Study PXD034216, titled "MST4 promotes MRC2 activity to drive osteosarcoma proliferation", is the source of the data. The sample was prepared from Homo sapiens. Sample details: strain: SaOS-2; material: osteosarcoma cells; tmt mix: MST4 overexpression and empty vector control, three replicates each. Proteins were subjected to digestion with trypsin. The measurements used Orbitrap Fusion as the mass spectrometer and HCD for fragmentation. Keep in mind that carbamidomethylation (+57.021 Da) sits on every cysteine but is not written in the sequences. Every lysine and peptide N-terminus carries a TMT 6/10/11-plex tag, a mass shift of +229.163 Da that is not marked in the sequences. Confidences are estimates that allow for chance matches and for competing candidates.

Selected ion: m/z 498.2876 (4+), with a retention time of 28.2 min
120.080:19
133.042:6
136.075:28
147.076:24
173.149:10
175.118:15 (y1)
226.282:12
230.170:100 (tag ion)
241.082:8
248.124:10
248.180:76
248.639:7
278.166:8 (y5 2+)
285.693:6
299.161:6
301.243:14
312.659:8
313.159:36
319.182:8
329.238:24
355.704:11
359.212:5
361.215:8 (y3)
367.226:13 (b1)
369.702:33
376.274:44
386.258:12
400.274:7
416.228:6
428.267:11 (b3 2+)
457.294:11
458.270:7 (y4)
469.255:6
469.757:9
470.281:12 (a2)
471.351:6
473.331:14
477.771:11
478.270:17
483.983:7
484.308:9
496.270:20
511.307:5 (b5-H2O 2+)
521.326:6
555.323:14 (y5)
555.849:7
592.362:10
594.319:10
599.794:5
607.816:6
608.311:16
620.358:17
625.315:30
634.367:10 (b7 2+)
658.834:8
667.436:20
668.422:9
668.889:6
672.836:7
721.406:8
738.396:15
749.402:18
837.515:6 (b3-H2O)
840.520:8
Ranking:
1. HMKPSVEPAPPVSR, probability 0.90
Formula: C83[13C]8H150N22[15N]2O23S | Calculated mass: 1989.1235 Da | Mass error: -1.1 ppm | Share of listed intensity explained: 22% | Bond coverage: 7 of 13 | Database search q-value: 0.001 | Protein's organism: Homo sapiens | Precursor neutral mass: 1989.121 Da | Order not fixed by the main ion series: M2-K3, P4-E7, P8-A9, V12-S13